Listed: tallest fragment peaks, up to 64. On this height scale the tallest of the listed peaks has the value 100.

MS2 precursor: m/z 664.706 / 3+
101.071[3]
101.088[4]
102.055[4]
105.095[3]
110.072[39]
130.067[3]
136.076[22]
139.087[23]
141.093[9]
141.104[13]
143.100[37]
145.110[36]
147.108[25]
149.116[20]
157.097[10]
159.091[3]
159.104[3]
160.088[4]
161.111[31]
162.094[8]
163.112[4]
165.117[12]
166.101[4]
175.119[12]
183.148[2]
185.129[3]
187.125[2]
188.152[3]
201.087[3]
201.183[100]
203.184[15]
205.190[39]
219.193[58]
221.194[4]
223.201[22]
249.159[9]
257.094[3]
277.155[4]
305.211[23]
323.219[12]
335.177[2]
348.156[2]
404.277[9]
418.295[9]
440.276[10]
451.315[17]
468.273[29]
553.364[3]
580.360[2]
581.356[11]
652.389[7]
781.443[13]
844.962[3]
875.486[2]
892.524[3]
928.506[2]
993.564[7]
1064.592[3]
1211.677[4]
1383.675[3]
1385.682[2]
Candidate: [iTRAQ8plex]-YLAEFATGNNRK[iTRAQ8plex]
How sure: very strong, 99%
Modified residues: an iTRAQ 8-plex tag on the N-terminus and an iTRAQ 8-plex tag on K12 | Elemental formula: C75[13C]14H142N24[15N]2O25 | Calculated monoisotopic mass: 1991.1050 Da | Explained intensity: 21% | Cleavages seen: 9 of 11 | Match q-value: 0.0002 | Protein's organism: Acanthochromis polyacanthus | Precursor neutral mass: 1991.096 Da | Residues the ladder does not order: G8-N10
Labelled peaks:
ion	m/z
y1	451.32
y5	892.52
y6	993.56
y7	1064.59
y8	1211.68
b1	468.27
b2	581.36
b3	652.39
b4	781.44
b5	928.51
b10	1385.68
y5-NH3	875.49
a1	440.28
a2	553.36
E immonium	102.06
Y immonium	136.08
whole tag	305.21

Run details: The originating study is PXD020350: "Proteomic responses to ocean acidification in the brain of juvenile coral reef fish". The biological material was derived from Acanthochromis polyacanthus. Sample details: material: whole brain; time: juvenile, 5 weeks old; extract: protein, tryptic peptides, SCX fractionated; mixed channels: control and elevated CO2 (short-term, long-term, inter-generational) for sensitive and tolerant parental phenotypes. Proteins were cut into peptides with trypsin. Acquisition instrument: Q Exactive HF.